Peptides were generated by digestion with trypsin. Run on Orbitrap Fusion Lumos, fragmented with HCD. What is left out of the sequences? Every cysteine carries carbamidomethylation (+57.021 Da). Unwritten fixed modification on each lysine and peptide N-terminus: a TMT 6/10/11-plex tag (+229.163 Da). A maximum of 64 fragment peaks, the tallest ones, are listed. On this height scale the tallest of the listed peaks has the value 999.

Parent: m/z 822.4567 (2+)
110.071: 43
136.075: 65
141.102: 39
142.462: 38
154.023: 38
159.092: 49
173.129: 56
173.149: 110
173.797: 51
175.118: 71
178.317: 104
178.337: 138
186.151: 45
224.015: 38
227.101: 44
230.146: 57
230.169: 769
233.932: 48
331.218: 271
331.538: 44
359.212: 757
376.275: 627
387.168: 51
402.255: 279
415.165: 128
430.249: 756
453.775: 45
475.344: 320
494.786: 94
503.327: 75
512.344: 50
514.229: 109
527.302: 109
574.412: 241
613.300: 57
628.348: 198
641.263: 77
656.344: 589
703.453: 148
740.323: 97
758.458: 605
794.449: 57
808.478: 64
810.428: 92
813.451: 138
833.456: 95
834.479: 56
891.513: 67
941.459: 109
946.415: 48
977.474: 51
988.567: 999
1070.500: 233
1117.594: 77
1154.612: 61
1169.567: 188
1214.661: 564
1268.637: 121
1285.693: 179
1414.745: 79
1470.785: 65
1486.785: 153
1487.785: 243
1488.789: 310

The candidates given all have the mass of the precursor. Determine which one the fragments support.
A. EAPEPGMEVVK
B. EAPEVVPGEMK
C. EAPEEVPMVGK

Candidate A. Number of matched b and y ions: 17 for A, 11 for B and 11 for C.

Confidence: 99%
Peak annotations: 227.101 [int(PE)] | 230.169 [whole tag] | 331.218 [a1] | 359.212 [b1] | 376.275 [y1] | 402.255 [a2] | 415.165 [int(EPGM)] | 430.249 [b2] | 475.344 [y2] | 494.786 [y7^2] | 514.229 [int(PGMEV)] | 527.302 [b3] | 574.412 [y3] | 613.300 [int(PGMEVV)] | 628.348 [a4] | 641.263 [int(PEPGME)] | 656.344 [b4] | 703.453 [y4] | 813.451 [precursor-H2O^2] | 891.513 [y6] | 941.459 [b7] | 988.567 [y7] | 1070.500 [b8] | 1169.567 [b9] | 1214.661 [y9] | 1268.637 [b10] | 1285.693 [y10]